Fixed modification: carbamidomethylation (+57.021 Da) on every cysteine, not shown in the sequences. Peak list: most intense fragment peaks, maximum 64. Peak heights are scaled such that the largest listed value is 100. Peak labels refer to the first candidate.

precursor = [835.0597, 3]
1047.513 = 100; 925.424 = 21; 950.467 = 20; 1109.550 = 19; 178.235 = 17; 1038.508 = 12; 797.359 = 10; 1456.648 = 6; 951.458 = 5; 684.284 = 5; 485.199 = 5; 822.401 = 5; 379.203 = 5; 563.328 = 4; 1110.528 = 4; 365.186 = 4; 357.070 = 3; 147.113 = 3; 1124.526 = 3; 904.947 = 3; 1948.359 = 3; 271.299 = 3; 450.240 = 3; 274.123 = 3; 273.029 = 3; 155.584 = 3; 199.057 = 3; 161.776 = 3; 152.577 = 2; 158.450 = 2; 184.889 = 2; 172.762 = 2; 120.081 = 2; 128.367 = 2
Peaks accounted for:
m/z 147.11: y1
m/z 365.19: y3
m/z 563.33: y5
m/z 822.40: y8
m/z 950.47: y10
m/z 1047.51: y11
m/z 274.12: b2
m/z 684.28: b6
m/z 797.36: b7
m/z 925.42: b9
m/z 1038.51: b10
m/z 1109.55: b11
m/z 1456.65: b14
m/z 485.20: internal-PGAGSD
Assignment: LCSGEHIGALAMSEPGAGSDVVSMK
Confidence: confident, 99%
Modified residues: only the fixed ones; Share of listed intensity explained: 74%; Backbone bonds with an ion: 12 of 24; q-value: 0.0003; Order taken from the database: L1-C2, S3-H6, G8-A9, M12-E14, G16-A17, G18-D20, S23-M24

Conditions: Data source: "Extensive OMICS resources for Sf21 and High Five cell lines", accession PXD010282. Species in the dataset: Spodoptera frugiperda and Trichoplusia ni. Sample details: strain: High Five; material: cells; extract: tryptic peptides, high pH reversed-phase prefractionated; method: MaxQuant Andromeda peak list, HCD FTMS. The protease used was trypsin. Multiply charged fragments may be listed at their singly charged m/z, since the data were charge-deconvoluted.